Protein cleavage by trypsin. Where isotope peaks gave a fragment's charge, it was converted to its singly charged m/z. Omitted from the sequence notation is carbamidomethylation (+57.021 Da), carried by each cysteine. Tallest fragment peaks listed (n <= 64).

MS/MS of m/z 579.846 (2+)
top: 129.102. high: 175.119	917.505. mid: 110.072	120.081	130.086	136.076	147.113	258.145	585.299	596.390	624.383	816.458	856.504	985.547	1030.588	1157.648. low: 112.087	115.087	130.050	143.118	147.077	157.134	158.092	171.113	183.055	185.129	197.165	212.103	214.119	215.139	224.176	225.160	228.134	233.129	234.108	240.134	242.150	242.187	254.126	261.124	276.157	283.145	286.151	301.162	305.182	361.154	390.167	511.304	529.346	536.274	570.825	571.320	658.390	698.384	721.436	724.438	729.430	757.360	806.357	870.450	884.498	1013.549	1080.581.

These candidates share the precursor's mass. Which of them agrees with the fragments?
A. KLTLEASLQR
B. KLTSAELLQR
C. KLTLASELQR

Answer: B
Matched b and y ion counts: 6 for A, 8 for B and 6 for C.

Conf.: 99%
Peak assignments: y1 175.119, y4 529.346, y5 658.390, y6 729.430, y7 816.458, y8 917.505, y9 1030.588, b2 242.187, y1-NH3 158.092, y2-NH3 286.151, b2-H2O 224.176, b2-NH3 225.160, b5-H2O^2 242.150, R-NH3 immonium 112.087